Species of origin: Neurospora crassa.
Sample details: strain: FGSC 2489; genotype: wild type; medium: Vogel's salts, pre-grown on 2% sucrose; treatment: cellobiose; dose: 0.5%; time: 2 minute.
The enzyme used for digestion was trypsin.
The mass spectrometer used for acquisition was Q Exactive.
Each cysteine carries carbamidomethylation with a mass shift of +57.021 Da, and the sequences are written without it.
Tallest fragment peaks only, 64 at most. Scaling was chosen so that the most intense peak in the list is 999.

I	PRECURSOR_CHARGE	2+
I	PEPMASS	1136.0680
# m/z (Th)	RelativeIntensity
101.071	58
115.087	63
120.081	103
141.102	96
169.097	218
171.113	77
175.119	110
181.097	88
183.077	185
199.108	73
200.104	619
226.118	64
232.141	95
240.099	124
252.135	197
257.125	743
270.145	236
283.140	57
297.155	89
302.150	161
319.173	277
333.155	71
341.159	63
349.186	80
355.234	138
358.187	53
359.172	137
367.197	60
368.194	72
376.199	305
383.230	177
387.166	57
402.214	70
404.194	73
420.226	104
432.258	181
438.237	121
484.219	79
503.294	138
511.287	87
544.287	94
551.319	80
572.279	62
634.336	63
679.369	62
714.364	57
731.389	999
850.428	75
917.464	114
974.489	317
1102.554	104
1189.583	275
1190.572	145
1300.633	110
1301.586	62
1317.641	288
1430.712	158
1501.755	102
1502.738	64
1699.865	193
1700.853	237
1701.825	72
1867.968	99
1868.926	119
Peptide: AQGFPAPTAIQSQGWPMALSGR 99%
Mods: none | Molecular formula: C101H155N29O29S | Theoretical neutral mass: 2270.1266 Da | Precursor mass error: -2.3 ppm | Backbone bonds with an ion: 18 of 21 | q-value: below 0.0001 | Protein: ATP-dependent RNA helicase dbp2 (drh-1, Q7SBC6) | Residues: 149-170 | Neutral mass: 2270.121 Da
Identified fragments: y7+ at 731.389; b3+ at 257.125; b2+ at 200.104; y9+ at 974.489; a4+ at 376.199; y12+ at 1317.641; y3+ at 319.173; y11+ at 1189.583; internal APT at 270.145; internal PA at 169.097; internal APT-H2O at 252.135; y16+ at 1699.865; b2-NH3+ at 183.077; y4+ at 432.258; internal PTAI at 383.230; y3-NH3+ at 302.150; y13+ at 1430.712; y5+ at 503.294; b3-NH3+ at 240.099; internal PAPTA at 438.237; y8+ at 917.464; y1+ at 175.119; y10+ at 1102.554; F immonium at 120.081; y14+ at 1501.755; y18+ at 1867.968; internal PA-CO at 141.102; y2+ at 232.141; a6+ at 544.287; internal PT-H2O at 181.097; internal PTAIQ at 511.287; internal PAPTAI at 551.319; b5-NH3+ at 484.219; internal PT-CO at 171.113; y16++ at 850.428; internal PT at 199.108; b4+ at 404.194; internal QGF at 333.155; internal GWP at 341.159; y6+ at 634.336; b6+ at 572.279; internal PAPT at 367.197; Q immonium at 101.071; b4-NH3+ at 387.166; y7-NH3+ at 714.364